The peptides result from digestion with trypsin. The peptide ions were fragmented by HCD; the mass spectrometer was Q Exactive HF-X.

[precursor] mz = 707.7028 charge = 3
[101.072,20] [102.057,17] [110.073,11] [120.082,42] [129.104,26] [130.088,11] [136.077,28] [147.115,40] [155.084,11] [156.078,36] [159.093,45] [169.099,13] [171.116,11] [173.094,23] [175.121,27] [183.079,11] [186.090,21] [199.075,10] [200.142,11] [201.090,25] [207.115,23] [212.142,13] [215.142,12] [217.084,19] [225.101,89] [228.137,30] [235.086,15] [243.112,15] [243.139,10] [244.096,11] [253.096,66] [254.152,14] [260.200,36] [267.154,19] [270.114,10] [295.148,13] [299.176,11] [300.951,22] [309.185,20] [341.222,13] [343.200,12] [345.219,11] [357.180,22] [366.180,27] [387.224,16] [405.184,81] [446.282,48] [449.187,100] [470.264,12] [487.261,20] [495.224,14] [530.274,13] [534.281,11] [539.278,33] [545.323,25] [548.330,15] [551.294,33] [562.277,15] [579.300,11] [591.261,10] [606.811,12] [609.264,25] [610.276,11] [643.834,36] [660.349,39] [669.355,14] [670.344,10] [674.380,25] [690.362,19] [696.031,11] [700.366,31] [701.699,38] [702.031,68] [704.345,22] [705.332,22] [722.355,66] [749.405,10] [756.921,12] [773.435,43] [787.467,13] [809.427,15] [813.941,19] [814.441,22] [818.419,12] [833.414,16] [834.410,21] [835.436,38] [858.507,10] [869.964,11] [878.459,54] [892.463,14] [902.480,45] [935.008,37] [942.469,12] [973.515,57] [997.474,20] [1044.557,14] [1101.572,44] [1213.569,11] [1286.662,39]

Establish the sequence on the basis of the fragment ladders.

Precursor: m/z 707.7028; charge: 3+; neutral mass: 2120.087 Da.

Starting from water plus a proton (19.018), the y series reads from the C-terminus:
y1 175.121: +156.103 = R
y ion 545.323: +370.202 = a stretch of undetermined residues
y ion 660.349: +115.026 = D
y ion 773.435: +113.086 = L/I
y ion 902.480: +129.045 = E
y ion 973.515: +71.035 = A
y ion 1044.557: +71.042 = A
y ion 1101.572: +57.015 = G
y ion 1286.662: +185.090 = possibly A + N, or G + Q (order not shown)
Difference between MH+ and the last y ion: 834.43 = a stretch of undetermined residues

b-ion ladder, read starting at the N-terminus, from a single proton (1.007):
b2 253.096: +252.089 = possibly D + H (order not shown)
b3 366.180: +113.084 = L/I
b4 495.224: +129.044 = E
b5 609.264: +114.040 = N
b6 722.355: +113.091 = L/I
b7 835.436: +113.081 = L/I
b8 892.463: +57.027 = G

b 892.463 plus y 1101.572 differs from the neutral mass plus two protons by 128.07 = Q

Reading, N- to C-terminus: <gap 252.089>LENLLGQGAAELD<gap 370.202>R (unresolved stretches are given as masses). L = Leu or Ile.

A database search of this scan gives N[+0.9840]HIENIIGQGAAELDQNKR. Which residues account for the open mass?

Gap 252.089 -> N[+0.9840]H (252.086)
Gap 370.202 -> QNK (370.196)
The whole peptide comes to 2120.061 Da, against 2120.087 measured.

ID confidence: 98%
Peak identities: 101.072 immonium Q, 102.057 immonium E, 110.073 immonium H, 171.116 int IG, 173.094 int AE-CO, 175.121 y1, 183.079 int AE-H2O, 186.090 int GQ, 200.142 int NI-CO, 201.090 int AE, 215.142 int IE-CO, 225.101 a2, 228.137 int NI, 235.086 b2-H2O, 243.112 int QN, 243.139 int IE, 244.096 int EN, 253.096 b2, 299.176 int IGQ, 341.222 int NII, 357.180 int IEN, 366.180 b3, 387.224 y6^2, 470.264 int IENI, 487.261 y8^2, 495.224 b4, 530.274 b10-H2O^2, 539.278 b10^2, 545.323 y4, 551.294 y10^2, 591.261 b5-H2O, 606.811 y11-NH3^2, 609.264 b5, 643.834 y12^2, 660.349 y5, 669.355 y18^3, 700.366 y13^2, 701.699 prec-H2O^3, 702.031 prec-NH3^3, 704.345 b6-H2O, 705.332 b6-NH3, 722.355 b6, 756.921 y14^2, 773.435 y6, 813.941 y15^2, 814.441 y15^2 13C, 818.419 b7-NH3, 835.436 b7, 878.459 y16^2, 892.463 b8, 902.480 y7, 935.008 y17^2, 973.515 y8, 1044.557 y9, 1101.572 y10, 1286.662 y12